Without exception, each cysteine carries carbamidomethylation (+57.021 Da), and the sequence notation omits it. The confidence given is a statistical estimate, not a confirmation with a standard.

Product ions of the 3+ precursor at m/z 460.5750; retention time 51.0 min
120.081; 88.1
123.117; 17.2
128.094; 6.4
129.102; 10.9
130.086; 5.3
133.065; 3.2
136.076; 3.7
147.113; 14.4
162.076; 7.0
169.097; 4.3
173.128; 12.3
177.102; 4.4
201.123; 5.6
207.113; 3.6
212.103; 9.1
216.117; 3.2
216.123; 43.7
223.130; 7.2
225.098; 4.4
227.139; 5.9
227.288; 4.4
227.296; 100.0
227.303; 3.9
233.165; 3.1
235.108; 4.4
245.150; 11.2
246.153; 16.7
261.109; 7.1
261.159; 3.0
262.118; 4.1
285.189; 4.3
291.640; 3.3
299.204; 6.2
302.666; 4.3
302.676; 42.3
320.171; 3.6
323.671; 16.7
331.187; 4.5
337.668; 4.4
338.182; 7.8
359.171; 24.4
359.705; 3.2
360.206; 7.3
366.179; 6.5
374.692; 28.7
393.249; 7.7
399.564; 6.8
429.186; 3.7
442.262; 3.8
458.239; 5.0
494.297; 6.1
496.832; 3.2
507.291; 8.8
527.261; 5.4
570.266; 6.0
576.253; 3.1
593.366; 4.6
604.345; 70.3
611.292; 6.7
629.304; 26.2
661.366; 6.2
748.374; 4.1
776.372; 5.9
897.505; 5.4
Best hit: SIHSFGFPNFVK [very strong, 99%]
Formula: C67H94N16O16 | Explained intensity: 46% | Bond coverage: 7 of 11 | Protein: Macrophage metalloelastase (MMP12, P39900) | Taxon: Homo sapiens | Order taken from the database: S1-I2, S4-G6, F10-V11
Assignments: F immonium 120.081, y5 604.345, y5²⁺ 302.676, b6 629.304, int FPN 359.171, y1 147.113, a2 173.128, y1-H2O 129.102, y4 507.291, b3 338.182, y3 393.249, b6-H2O 611.292, b7 776.372, b2 201.123, y1-NH3 130.086, int PNFV 458.239, a7 748.374, int HSFG 429.186, b3-H2O 320.171

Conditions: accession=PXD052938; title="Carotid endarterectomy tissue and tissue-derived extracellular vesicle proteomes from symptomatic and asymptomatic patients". The biological material was derived from Homo sapiens. Protein digestion was performed with trypsin. The measurements used Orbitrap Exploris 480 as the mass spectrometer and HCD for fragmentation.